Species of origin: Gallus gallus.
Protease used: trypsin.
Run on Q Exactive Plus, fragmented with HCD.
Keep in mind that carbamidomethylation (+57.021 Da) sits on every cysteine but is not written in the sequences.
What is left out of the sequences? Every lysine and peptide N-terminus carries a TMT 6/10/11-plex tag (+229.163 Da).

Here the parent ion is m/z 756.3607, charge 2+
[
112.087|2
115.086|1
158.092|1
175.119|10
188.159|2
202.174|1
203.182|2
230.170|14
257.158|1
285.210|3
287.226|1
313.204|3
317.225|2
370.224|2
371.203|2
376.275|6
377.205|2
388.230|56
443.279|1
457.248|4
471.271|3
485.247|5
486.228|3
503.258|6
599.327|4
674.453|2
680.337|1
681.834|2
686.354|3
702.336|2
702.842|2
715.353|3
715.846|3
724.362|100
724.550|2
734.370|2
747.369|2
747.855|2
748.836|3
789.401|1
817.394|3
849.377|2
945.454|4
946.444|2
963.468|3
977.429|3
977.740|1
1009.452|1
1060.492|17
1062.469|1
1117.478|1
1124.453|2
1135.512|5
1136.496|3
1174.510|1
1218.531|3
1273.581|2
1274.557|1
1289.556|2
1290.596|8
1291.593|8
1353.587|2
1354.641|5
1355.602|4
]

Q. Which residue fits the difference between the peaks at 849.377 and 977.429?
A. Here the gap is 128.052, a match for glutamine (Q) with its residue mass of 128.059.

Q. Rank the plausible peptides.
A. M(ox)GTQSMQN(deam)GGVR
Posterior probability: 99%
Lower-ranked matches: -

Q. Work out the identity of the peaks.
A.
  112.087 imm. R-NH3
  158.092 y(1)-NH3
  175.119 y(1)
  230.170 intact tag
  257.158 y(2)-NH3
  371.203 y(4)-NH3
  377.205 b(1)
  388.230 y(4)
  486.228 y(5)-NH3
  503.258 y(5)
  724.362 parent-CH4SO++
  747.369 parent-H2O++
  747.855 parent-NH3++
  849.377 y(8)
  977.429 y(9)
  1009.452 b(7)
  1060.492 y(10)-H2O
  1135.512 y(11)

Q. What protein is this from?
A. Rho GTPase-activating protein 24 (ARHGAP24, A0A8V0XM50), residues 560 to 571.

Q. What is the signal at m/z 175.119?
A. Ion y(1) is the peak at m/z 175.119: the last residue (R), charge 1+.

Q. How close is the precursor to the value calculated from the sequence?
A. Computed m/z 756.3608, giving -0.2 ppm error.